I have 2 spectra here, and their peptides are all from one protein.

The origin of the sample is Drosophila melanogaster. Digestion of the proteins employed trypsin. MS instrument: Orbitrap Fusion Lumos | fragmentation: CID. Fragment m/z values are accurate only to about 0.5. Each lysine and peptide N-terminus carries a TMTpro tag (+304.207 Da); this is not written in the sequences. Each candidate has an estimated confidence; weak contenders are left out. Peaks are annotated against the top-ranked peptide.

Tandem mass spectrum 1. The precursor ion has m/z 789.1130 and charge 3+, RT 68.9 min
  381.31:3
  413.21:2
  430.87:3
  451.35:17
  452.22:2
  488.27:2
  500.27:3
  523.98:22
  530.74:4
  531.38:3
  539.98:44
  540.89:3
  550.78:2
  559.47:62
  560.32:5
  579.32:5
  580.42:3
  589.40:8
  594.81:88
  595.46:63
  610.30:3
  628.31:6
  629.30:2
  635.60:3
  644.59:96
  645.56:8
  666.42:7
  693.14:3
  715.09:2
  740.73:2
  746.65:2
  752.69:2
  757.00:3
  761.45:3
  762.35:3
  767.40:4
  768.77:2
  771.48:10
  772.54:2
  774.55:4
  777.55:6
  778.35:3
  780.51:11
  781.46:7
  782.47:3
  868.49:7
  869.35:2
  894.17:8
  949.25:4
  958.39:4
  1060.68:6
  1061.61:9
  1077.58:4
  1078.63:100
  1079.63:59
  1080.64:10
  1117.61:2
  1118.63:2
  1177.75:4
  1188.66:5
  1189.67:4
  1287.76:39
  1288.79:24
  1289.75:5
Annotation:
* 451.35 = y1
* 579.32 = y2
* 666.42 = y3
* 868.49 = y5
* 1078.63 = y7
* 539.98 = y7 2+
* 1177.75 = y8
* 589.40 = y8 2+
* 761.45 = b5
* 523.98 = b8 2+
* 1117.61 = b9
* 559.47 = b9 2+
* 1188.66 = b10
* 594.81 = b10 2+
* 1287.76 = b11
* 644.59 = b11 2+
* 1060.68 = y7-H2O
* 1061.61 = y7-NH3
* 452.22 = y1 13C
* 869.35 = y5 13C
* 1079.63 = y7 13C
* 1118.63 = b9 13C
* 1189.67 = b10 13C
* 1288.79 = b11 13C
Matches:
1) LQGSAVDAAAVPLSDSQK, 99%

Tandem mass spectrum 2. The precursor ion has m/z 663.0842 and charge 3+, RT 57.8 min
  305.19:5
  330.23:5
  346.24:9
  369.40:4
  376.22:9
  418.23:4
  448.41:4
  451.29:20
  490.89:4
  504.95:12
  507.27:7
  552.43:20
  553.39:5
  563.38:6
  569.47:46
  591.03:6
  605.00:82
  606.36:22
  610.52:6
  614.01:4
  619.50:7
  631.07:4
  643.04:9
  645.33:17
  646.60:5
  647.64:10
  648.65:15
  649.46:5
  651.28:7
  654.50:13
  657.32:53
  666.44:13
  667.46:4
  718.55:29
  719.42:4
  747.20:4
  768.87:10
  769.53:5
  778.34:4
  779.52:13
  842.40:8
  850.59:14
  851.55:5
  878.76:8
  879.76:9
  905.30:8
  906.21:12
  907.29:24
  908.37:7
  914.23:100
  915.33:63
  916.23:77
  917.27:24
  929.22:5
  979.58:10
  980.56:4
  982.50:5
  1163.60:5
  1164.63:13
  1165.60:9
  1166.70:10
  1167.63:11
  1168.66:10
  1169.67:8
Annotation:
* 451.29 = y1
* 552.43 = y2
* 666.44 = y3
* 779.52 = y4
* 850.59 = y5
* 979.58 = y6
* 369.40 = b1 2+
* 448.41 = b3 2+
* 504.95 = b4 2+
* 569.47 = b5 2+
* 605.00 = b6 2+
* 718.55 = b8 2+
* 768.87 = b9 2+
* 657.32 = prec-H2O 3+
* 553.39 = y2 13C
* 667.46 = y3 13C
* 851.55 = y5 13C
* 980.56 = y6 13C
Matches:
1) KGTLEALNTK, 99%

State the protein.
Protein 4.1 homolog (cora, Q9V8R9).